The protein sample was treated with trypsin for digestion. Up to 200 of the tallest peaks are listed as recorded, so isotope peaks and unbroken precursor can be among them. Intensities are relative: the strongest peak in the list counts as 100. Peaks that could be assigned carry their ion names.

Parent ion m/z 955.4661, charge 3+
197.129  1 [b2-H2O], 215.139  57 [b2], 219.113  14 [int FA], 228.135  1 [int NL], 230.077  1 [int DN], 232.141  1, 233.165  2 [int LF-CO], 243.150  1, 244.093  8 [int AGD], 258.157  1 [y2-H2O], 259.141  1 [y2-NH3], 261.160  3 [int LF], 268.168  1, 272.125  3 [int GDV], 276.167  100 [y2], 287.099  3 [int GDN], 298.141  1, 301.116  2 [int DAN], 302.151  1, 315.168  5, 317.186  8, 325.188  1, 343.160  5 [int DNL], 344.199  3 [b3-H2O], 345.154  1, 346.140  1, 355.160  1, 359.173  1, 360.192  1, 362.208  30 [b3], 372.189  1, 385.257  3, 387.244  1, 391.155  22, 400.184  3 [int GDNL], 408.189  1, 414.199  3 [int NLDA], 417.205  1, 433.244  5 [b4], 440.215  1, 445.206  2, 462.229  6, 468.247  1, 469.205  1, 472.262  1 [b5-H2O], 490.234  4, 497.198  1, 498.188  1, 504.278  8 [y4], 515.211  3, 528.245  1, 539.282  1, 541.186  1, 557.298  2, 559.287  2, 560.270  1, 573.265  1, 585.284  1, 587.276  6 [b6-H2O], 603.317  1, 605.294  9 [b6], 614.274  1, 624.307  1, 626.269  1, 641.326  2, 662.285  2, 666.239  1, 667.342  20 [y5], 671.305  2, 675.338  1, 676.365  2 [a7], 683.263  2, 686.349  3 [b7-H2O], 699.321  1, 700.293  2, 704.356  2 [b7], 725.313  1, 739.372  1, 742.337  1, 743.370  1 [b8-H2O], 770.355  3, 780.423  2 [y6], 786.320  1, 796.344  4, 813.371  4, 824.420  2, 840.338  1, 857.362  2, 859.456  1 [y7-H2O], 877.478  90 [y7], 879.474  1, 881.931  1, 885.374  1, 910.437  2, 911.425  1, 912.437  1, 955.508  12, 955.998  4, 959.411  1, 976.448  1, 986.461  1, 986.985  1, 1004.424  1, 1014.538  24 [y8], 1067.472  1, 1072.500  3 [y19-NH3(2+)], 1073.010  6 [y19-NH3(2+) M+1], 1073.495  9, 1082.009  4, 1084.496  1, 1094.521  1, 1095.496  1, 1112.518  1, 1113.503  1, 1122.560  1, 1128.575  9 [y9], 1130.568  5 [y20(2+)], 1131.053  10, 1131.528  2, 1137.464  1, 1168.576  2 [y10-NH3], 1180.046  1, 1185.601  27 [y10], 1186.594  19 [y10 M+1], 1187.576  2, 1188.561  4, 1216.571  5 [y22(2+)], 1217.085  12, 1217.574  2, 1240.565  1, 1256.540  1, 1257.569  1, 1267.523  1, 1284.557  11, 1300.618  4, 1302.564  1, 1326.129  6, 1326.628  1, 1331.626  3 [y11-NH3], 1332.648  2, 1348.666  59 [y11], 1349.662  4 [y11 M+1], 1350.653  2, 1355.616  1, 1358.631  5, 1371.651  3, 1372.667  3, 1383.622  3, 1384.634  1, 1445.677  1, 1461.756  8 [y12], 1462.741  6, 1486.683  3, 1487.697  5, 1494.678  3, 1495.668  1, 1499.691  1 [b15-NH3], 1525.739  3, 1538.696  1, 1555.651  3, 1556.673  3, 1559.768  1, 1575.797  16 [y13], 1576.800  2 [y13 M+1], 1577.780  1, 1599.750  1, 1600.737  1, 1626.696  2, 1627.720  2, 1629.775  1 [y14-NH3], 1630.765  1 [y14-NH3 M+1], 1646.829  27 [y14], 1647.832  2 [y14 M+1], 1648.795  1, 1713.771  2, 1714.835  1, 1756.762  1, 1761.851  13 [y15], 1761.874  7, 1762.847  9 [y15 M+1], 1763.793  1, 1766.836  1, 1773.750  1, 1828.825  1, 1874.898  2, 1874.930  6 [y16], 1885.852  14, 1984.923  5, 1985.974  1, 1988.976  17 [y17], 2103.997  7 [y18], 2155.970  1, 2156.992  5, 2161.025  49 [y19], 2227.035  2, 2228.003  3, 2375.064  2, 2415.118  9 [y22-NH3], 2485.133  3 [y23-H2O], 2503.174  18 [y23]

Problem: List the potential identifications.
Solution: TLFAGDVGDNLDANIYGNHPIYLDTR 99%

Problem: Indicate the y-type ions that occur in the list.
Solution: y2, y4, y5, y6, y7, y8, y9, y10, y11, y12, y13, y14, y15, y16, y17, y18, y19, y20, y22 and y23.